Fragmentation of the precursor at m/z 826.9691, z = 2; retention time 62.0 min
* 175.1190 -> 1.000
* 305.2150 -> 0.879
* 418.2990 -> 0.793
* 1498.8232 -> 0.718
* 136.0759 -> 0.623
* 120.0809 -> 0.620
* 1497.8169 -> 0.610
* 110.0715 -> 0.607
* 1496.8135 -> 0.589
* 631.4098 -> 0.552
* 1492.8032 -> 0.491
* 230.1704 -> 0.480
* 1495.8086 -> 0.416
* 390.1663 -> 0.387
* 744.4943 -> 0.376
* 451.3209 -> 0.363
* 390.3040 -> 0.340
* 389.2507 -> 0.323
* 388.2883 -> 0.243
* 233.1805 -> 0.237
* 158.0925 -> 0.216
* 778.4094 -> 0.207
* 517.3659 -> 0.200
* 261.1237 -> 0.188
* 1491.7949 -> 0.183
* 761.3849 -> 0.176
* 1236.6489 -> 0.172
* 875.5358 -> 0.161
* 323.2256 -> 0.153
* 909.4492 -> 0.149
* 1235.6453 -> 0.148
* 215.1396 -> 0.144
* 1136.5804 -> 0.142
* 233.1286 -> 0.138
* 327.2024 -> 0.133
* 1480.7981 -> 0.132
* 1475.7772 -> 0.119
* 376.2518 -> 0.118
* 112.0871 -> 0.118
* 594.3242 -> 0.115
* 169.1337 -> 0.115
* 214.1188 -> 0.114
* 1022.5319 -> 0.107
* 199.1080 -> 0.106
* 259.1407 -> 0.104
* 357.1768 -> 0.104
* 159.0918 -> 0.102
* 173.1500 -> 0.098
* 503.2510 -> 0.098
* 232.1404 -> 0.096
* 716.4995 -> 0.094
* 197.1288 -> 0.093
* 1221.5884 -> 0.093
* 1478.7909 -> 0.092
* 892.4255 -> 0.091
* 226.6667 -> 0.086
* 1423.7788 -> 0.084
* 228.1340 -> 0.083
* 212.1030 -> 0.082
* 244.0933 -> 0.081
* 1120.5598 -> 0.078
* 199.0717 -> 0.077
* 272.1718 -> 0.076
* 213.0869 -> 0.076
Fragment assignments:
112.0871 imm(R-NH3)
136.0759 imm(Y)
158.0925 y1-NH3
175.1190 y1
259.1407 y2-NH3
305.2150 cleaved tag
327.2024 internal VNI
389.2507 y3
390.1663 internal PYE
390.3040 a1
418.2990 b1
503.2510 internal PYEL
517.3659 b2
631.4098 b3
716.4995 a4
744.4943 b4
761.3849 y6-NH3
778.4094 y6
875.5358 b5
892.4255 y7-NH3
909.4492 y7
1022.5319 y8
1136.5804 y9
1235.6453 y10
1236.6489 y10 isotope
Putative IDs:
- (tmtpro)-LVNIMPYELTR	99%
Elemental formula: C69[13C]7H126N16[15N]2O20S
Share of listed intensity explained: 47%
Bonds covered: 7 of 10
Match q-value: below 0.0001
From protein: Receptor-type tyrosine-protein phosphatase F (PTPRF, P10586)
Location: 1670-1680
Residues the ladder does not order: P6-E8, L9-T10

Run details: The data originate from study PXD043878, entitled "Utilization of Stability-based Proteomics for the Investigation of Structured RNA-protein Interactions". This one is from Homo sapiens. Recorded for this sample: strain: LNCaP; material: nuclear lysate. The sample was digested using trypsin. Peptides were fragmented with HCD and the spectra were recorded on Orbitrap Exploris 480.